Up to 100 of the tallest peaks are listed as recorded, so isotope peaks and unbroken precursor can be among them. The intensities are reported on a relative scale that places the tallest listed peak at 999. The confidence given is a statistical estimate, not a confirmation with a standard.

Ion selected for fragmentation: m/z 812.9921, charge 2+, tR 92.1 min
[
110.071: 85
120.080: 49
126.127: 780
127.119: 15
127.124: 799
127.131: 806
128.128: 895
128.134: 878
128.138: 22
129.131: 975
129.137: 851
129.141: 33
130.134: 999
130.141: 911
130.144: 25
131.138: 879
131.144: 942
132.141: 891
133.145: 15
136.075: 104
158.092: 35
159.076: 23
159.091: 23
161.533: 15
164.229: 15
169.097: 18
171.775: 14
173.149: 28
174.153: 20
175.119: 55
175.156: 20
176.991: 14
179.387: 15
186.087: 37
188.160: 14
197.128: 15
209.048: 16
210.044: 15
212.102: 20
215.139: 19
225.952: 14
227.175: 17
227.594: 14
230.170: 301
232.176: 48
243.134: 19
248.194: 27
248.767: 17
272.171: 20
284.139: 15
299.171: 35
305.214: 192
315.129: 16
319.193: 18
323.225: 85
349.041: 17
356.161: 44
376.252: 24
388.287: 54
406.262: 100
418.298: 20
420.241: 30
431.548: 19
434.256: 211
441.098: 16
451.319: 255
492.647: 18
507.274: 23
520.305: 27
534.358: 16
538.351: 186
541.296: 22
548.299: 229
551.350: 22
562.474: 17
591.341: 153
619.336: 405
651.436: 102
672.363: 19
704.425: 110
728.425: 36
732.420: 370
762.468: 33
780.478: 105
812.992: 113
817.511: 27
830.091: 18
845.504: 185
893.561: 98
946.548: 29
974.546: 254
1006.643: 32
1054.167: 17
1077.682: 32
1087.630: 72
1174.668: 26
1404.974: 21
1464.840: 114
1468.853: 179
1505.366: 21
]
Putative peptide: [+304.2071]-ENALLELSK[+304.2071] (confident, 99%)
PTMs: a TMTpro tag on the N-terminus and a TMTpro tag on K9
Calculated mass: 1623.9693 Da
Precursor mass error: +0.2 ppm
Cleavages seen: 8 of 8
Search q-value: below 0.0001
Species: Mus musculus
Measured neutral mass: 1623.970 Da
Fragment annotation: tag reporter (126.127), tag reporter (127.119), tag reporter (127.124), tag reporter (127.131), tag reporter (128.128), tag reporter (128.134), tag reporter (128.138), tag reporter (129.131), tag reporter (129.137), tag reporter (129.141), tag reporter (130.134), tag reporter (130.141), tag reporter (130.144), tag reporter (131.138), tag reporter (131.144), tag reporter (132.141), tag reporter (133.145), int(NA-CO) (158.092), int(NA) (186.087), int(LE-CO) (215.139), int(LL) (227.175), int(LE) (243.134), int(NAL) (299.171), cleaved tag (305.214), a1 (406.262), b1 (434.256), y1 (451.319), a2 (520.305), y2 (538.351), b2 (548.299), a3 (591.341), b3 (619.336), y3 (651.436), a4 (704.425), b4 (732.420), y4-H2O (762.468), y4 (780.478), precursor 2+ (812.992), a5 (817.511), b5 (845.504), y5 (893.561), a6 (946.548), b6 (974.546), y6 (1006.643), y7 (1077.682), b7 (1087.630), b8 (1174.668)

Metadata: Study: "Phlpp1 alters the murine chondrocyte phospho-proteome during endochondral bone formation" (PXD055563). The sample was obtained from Mus musculus. Sample details: material: chondrocytes; extract: total protein (unenriched); fraction: 05. Digested with trypsin. Instrument: Orbitrap Fusion Lumos.